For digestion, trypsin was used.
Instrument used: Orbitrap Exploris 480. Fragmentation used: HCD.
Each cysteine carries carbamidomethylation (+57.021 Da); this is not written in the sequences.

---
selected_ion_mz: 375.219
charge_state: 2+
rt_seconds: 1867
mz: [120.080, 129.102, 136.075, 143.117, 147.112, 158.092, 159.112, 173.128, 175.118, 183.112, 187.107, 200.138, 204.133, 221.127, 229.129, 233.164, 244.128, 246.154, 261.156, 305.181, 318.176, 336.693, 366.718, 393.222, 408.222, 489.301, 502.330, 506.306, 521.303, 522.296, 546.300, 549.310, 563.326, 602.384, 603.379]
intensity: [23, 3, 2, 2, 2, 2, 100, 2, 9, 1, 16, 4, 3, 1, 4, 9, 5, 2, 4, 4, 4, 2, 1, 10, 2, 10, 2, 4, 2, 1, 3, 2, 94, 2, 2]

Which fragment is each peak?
[(120.080, "immonium F"), (158.092, "y1-NH3+"), (159.112, "a2+"), (175.118, "y1+"), (187.107, "b2+"), (229.129, "y2-NH3+"), (233.164, "internal-LF-CO"), (244.128, "b3+"), (246.154, "y2+"), (261.156, "internal-LF"), (393.222, "y3+"), (506.306, "y4+"), (546.300, "y5-NH3+"), (563.326, "y5+")]

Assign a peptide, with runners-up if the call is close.
1. SVGLFAR, probability 0.99

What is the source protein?
DIOX_N domain-containing protein (lin-40, O61907), residues 394 to 400.